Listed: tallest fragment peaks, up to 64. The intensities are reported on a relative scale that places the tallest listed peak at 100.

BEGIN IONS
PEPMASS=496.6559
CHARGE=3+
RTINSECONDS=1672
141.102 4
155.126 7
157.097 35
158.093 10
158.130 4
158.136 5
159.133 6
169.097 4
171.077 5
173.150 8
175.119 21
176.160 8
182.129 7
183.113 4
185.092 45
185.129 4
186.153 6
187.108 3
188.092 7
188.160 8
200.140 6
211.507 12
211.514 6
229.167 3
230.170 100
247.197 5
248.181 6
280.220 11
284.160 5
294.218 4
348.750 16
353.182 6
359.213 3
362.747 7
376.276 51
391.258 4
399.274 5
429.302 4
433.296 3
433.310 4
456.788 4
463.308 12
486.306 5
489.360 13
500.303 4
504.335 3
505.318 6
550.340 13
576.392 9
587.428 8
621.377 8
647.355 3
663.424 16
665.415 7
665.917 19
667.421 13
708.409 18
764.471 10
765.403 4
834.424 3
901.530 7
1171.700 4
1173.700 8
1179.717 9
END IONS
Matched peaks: 376.276 -> y1 | 489.360 -> y2 | 576.392 -> y3 | 663.424 -> y4 | 764.471 -> y5 | 901.530 -> y6 | 587.428 -> b1 | 294.218 -> b1^2+ | 362.747 -> b2^2+ | 456.788 -> b4^2+ | 500.303 -> b5^2+ | 230.170 -> intact tag
Sequence: (+229.16)-K(+229.16)HTSSLK(+229.16) (near certain, 99%)
Mods: a TMT 6/10/11-plex tag on the N-terminus, a TMT 6/10/11-plex tag on K1 and a TMT 6/10/11-plex tag on K7
Theoretical neutral mass: 1486.9440 Da
Intensity explained: 35%
Backbone bonds with an ion: 6 of 6
Source protein: Delta-1-pyrroline-5-carboxylate dehydrogenase, mitochondrial (Aldh4a1, Q8CHT0)
Position in protein: 24-30
Precursor neutral mass: 1486.946 Da
Specificity: one end was not made by the enzyme
Residues the ladder does not order: none

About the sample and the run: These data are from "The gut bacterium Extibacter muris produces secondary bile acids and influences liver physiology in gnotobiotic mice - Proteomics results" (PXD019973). The origin of the sample is Mus musculus. Sample conditions: material: liver. Proteins were cut into peptides with trypsin. For these measurements the instrument was Q Exactive HF.